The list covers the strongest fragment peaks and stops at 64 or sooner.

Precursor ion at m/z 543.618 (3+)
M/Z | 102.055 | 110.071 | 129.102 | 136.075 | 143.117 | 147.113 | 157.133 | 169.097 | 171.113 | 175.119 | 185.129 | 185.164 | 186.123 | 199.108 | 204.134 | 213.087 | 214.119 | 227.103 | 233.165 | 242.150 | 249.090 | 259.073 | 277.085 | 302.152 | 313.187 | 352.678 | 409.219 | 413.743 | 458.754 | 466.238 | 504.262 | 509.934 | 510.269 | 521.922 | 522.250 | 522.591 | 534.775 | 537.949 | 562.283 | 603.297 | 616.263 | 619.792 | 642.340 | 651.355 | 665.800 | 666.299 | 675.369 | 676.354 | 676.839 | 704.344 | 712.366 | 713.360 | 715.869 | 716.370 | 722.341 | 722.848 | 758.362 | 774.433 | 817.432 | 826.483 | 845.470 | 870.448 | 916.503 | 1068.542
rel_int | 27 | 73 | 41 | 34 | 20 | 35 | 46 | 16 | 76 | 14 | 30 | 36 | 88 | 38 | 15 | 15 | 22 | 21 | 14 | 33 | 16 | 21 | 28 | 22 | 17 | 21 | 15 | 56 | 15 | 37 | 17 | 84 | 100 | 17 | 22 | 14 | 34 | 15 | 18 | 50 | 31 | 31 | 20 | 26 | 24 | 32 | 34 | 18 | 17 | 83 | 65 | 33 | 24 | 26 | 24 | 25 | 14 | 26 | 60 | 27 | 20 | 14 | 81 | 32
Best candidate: TPENGTIVITHYQR
Match confidence: firm
Modifications: none | Chemical formula: C71H113N21O23 | Theoretical neutral mass: 1627.8318 Da | Matched intensity: 46% | Cleavages seen: 9 of 13 | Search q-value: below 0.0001 | Neutral mass: 1627.832 Da | Order not fixed by the main ion series: N4-I7, Y12-Q13
Peaks accounted for: 102.055 is immonium E, 110.071 is immonium H, 136.075 is immonium Y, 171.113 is a2, 175.119 is y1, 199.108 is b2, 302.152 is y4^2+, 352.678 is y5^2+, 409.219 is y6^2+, 458.754 is y7^2+, 466.238 is y3, 509.934 is y13^3+, 510.269 is y13^3+ iso1, 537.949 is precursor-NH3^3+, 603.297 is y4, 642.340 is y11-H2O^2+, 651.355 is y11^2+, 704.344 is y5, 713.360 is b7, 715.869 is y12^2+, 716.370 is y12^2+ iso1, 817.432 is y6, 916.503 is y7
Probable co-eluting peptide: VAAAVLADGTAK (2+), giving 147.113 is y1, 242.150 is b3, 313.187 is b4, 562.283 is y6, 675.369 is y7, 774.433 is y8, 845.470 is y9

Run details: Pellets and lyophilized supernatants were lysed in SDS/TEAB, reduced with DTT, alkylated with IAA and trypsin-digested on S-Trap columns. 1D nanoLC-MS/MS ran on a 75 cm C18 column with a 140 min gradient on an Orbitrap Exploris 480, top-15 DDA. Protease used: trypsin. Mass spectrometer Orbitrap Exploris 480, fragmentation HCD.